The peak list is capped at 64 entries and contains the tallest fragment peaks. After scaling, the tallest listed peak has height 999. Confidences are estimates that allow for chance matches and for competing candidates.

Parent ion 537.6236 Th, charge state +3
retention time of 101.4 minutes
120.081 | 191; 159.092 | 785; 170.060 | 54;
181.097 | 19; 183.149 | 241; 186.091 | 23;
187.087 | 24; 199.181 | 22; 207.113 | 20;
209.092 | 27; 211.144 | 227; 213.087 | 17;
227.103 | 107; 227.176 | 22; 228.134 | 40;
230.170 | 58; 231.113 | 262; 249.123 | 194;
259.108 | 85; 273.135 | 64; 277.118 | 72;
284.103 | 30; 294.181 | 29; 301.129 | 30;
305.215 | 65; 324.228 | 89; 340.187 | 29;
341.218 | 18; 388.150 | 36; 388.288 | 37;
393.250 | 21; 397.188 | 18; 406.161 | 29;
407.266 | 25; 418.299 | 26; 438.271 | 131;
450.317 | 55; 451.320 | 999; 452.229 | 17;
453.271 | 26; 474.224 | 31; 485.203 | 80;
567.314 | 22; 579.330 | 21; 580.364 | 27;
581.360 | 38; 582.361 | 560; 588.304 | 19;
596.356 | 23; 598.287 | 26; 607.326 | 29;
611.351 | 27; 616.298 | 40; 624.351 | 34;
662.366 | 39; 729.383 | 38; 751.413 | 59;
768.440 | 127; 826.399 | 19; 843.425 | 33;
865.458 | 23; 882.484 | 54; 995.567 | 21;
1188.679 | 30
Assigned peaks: 451.320 is y(1)+, 582.361 is y(2)+, 768.440 is y(3)+, 882.484 is y(4)+, 995.567 is y(5)+, 277.118 is b(2)+, 406.161 is b(3)+, 616.298 is b(5)+, 729.383 is b(6)+, 843.425 is b(7)+, 751.413 is y(3)-NH3+, 865.458 is y(4)-NH3+, 1188.679 is y(7)-NH3+, 259.108 is b(2)-H2O+, 388.150 is b(3)-H2O+, 485.203 is b(4)-H2O+, 598.287 is b(5)-H2O+, 826.399 is b(7)-NH3+, 249.123 is a(2)+, 588.304 is a(5)+, 183.149 is internal-PL-CO, 199.181 is internal-LL-CO, 209.092 is internal-EP-H2O, 211.144 is internal-PL, 227.103 is internal-EP, 227.176 is internal-LL, 228.134 is internal-LN, 273.135 is internal-NW-CO, 301.129 is internal-NW, 324.228 is internal-PLL, 340.187 is internal-EPL, 341.218 is internal-LLN, 438.271 is internal-PLLN, 453.271 is internal-EPLL, 624.351 is internal-PLLNW, 120.081 is imm F, 159.092 is imm W, 305.215 is tag ion
Suggested sequence: EFEPLLNWMK(tmtpro) (99%)
PTMs: a TMTpro tag on K10
Chemical formula: C70[13C]7H116N14[15N]2O19S
Calculated mass: 1609.8499 Da
Share of listed intensity explained: 83%
Cleavages seen: 7 of 9
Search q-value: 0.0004
Taxon: Rattus norvegicus
Order not fixed by the main ion series: E1-F2, P4-L5

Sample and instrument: The sample was taken from Rattus norvegicus. Recorded for this sample: material: hippocampus; time: young adult (8 weeks old at start); tmt mix: ethanol gavage and water gavage rats; fraction: 5. Enzymatic digestion was performed using trypsin. Instrument for these spectra: Q Exactive HF.